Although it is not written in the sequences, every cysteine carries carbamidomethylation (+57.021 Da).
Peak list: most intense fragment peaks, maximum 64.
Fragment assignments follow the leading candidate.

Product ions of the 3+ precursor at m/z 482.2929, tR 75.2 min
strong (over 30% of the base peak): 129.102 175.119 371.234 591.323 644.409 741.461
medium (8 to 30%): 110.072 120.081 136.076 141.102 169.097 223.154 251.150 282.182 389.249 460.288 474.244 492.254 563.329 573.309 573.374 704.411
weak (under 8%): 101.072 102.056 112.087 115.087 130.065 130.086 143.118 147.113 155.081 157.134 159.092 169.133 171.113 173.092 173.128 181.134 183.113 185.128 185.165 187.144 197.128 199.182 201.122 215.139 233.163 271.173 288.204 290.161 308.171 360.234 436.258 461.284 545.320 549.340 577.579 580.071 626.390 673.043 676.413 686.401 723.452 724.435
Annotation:
175.119  y1 +R
288.204  y2 +L
389.249  y3 +T
460.288  y4 +A
573.374  y5 +L
644.409  y6 +A
741.461  y7 +P
371.234  y7++
251.150  b2 +HL
308.171  b3 +G
492.254  b5 +PS
591.323  b6 +V
704.411  b7 +L
271.173  y2-NH3
723.452  y7-H2O
724.435  y7-NH3
290.161  b3-H2O
474.244  b5-H2O
573.309  b6-H2O
686.401  b7-H2O
223.154  a2
563.329  a6
676.413  a7
141.102  internal-PA-CO
143.118  internal-LG-CO
155.081  internal-GP
157.134  internal-AL-CO
169.097  internal-PA
171.113  internal-LG
173.092  internal-AT
185.128  internal-AL
187.144  internal-TL-CO
197.128  internal-TL-H2O
215.139  internal-TL
282.182  internal-LPA
110.072  H immonium
112.087  R-NH3 immonium
Proposed sequence: HLGPSVLPALATLR
Certainty: firm, 99%
PTMs: none; Intensity explained: 78%; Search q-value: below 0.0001; From protein: Putative cysteine ligase BshC (bshC, Q1CZ49); Position in protein: 180-193

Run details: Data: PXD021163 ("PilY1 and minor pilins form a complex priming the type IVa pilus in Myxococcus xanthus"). Sampled organism(s): Myxococcus xanthus DK 1622. Digestion enzyme: trypsin. The data come from Q Exactive.